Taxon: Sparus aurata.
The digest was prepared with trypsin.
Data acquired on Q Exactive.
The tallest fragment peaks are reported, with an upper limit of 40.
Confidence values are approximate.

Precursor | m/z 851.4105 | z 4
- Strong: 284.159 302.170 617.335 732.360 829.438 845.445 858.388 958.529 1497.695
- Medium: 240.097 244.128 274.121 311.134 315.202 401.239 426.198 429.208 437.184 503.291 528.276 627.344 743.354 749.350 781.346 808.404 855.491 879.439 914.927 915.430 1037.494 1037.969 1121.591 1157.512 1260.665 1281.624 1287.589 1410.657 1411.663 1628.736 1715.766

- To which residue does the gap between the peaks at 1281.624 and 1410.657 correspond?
  Observed difference: 129.033. Matching residue: glutamate (E). Residue mass: 129.043.

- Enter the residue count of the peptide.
  Residue count: 30.

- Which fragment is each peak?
  244.128 internal DK; 284.159 b3-H2O; 302.170 b3; 401.239 b4; 429.208 internal ADKN; 437.184 internal C(cam)YI; 503.291 y5; 528.276 b10-H2O++; 617.335 y6; 732.360 y7; 749.350 y13++; 829.438 b8; 845.445 y8; 858.388 y15++; 914.927 y16++; 915.430 y16++ isotope; 958.529 y9; 1121.591 y10; 1281.624 y11; 1287.589 y22++; 1410.657 y12; 1411.663 y12 isotope; 1497.695 y13; 1628.736 y14; 1715.766 y15

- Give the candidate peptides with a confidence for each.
  - TTVVADKNPFQQNMLSMSEC(cam)YILDNGGNKK	99%

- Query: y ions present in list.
  y5, y6, y7, y8, y9, y10, y11, y12, y13, y14, y15, y16 and y22.

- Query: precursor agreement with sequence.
  The calculated m/z is 851.4086, so the error is +2.2 ppm.